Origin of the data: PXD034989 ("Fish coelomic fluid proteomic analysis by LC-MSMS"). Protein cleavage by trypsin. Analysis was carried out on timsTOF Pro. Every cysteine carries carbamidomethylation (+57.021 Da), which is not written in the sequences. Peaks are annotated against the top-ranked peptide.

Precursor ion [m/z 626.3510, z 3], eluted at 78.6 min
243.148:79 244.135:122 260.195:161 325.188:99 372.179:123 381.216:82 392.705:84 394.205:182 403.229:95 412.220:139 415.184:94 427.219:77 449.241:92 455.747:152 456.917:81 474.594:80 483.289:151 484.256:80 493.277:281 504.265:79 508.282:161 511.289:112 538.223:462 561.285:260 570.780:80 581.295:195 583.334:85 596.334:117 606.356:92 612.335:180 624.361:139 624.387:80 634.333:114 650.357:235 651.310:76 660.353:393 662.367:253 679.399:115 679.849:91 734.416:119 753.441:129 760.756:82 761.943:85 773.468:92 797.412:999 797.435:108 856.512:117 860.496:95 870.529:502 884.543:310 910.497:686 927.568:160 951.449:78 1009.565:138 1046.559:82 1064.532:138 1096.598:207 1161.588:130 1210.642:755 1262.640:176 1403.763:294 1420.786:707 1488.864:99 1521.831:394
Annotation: 260.195 -> y2; 504.265 -> y4; 561.285 -> y5; 660.353 -> y6; 797.412 -> y7; 910.497 -> y8; 455.747 -> y8^2; 1009.565 -> y9; 1096.598 -> y10; 1210.642 -> y11; 662.367 -> y12^2; 1420.786 -> y13; 1521.831 -> y14; 1403.763 -> y13-NH3; 325.188 -> int PLN; 412.220 -> int PLNS; 415.184 -> int GEDL; 511.289 -> int PLNSV
ID: LEITPLNSVIHVGEDLK - 99%
Modified residues: none; Chemical formula: C84H141N21O27; Calculated monoisotopic mass: 1876.0306 Da; Backbone bonds with an ion: 12 of 16; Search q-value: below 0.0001; Precursor neutral mass: 1876.031 Da